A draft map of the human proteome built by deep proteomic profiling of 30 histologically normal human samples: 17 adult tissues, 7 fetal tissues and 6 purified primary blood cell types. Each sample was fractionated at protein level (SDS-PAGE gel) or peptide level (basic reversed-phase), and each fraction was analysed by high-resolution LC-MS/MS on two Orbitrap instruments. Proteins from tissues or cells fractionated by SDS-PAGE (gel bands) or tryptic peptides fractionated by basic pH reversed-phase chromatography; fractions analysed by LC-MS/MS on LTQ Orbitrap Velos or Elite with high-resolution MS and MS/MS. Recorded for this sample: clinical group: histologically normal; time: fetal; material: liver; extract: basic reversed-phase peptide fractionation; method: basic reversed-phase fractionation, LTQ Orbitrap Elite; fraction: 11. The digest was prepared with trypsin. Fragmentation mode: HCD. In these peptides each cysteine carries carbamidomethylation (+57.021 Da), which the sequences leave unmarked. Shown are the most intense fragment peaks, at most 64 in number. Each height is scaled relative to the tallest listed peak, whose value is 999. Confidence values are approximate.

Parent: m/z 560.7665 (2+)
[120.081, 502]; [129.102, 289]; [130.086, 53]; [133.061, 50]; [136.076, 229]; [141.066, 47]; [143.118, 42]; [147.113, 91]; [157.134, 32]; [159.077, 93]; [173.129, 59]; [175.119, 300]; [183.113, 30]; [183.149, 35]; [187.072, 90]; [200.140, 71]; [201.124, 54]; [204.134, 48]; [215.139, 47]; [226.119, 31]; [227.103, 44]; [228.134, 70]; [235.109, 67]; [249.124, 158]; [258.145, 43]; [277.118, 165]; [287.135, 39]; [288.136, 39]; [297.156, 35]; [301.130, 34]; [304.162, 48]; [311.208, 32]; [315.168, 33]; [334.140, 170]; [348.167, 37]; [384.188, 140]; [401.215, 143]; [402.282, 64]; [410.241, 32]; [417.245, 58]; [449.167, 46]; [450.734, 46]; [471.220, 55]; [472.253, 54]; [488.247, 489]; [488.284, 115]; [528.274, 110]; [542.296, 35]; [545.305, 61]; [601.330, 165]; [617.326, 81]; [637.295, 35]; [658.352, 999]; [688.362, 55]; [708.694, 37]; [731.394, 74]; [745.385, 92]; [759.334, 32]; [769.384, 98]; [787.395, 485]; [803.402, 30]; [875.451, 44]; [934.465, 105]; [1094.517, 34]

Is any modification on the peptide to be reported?
Yes, the peptide carries deamidation on Q4.

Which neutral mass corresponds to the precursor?
Result 1119.518 Da; calc: (m/z − 1.00728) × 2.

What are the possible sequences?
ADFQ(deam)GISPER [almost certain]

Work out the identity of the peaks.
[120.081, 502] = immonium F; [129.102, 289] = ?; [130.086, 53] = ?; [133.061, 50] = ?; [136.076, 229] = ?; [141.066, 47] = ?; [143.118, 42] = ?; [147.113, 91] = ?; [157.134, 32] = ?; [159.077, 93] = a2; [173.129, 59] = internal-IS-CO; [175.119, 300] = y1; [183.113, 30] = internal-IS-H2O; [183.149, 35] = ?; [187.072, 90] = b2; [200.140, 71] = ?; [201.124, 54] = internal-IS; [204.134, 48] = ?; [215.139, 47] = ?; [226.119, 31] = ?; [227.103, 44] = internal-PE; [228.134, 70] = ?; [235.109, 67] = ?; [249.124, 158] = internal-FQ(deam)-CO; [258.145, 43] = internal-GIS; [277.118, 165] = internal-FQ(deam); [287.135, 39] = y2-NH3; [288.136, 39] = ?; [297.156, 35] = ?; [301.130, 34] = ?; [304.162, 48] = y2; [311.208, 32] = ?; [315.168, 33] = ?; [334.140, 170] = b3; [348.167, 37] = ?; [384.188, 140] = y3-NH3; [401.215, 143] = y3; [402.282, 64] = ?; [410.241, 32] = ?; [417.245, 58] = ?; [449.167, 46] = internal-DFQ(deam)G; [450.734, 46] = ?; [471.220, 55] = y4-NH3; [472.253, 54] = ?; [488.247, 489] = y4; [488.284, 115] = ?; [528.274, 110] = ?; [542.296, 35] = ?; [545.305, 61] = ?; [601.330, 165] = y5; [617.326, 81] = ?; [637.295, 35] = ?; [658.352, 999] = y6; [688.362, 55] = ?; [708.694, 37] = ?; [731.394, 74] = ?; [745.385, 92] = ?; [759.334, 32] = ?; [769.384, 98] = y7-H2O; [787.395, 485] = y7; [803.402, 30] = ?; [875.451, 44] = ?; [934.465, 105] = y8; [1094.517, 34] = ?

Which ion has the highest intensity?
The m/z 658.352 peak is y6, meaning the last 6 residues (GISPER), charge 1+.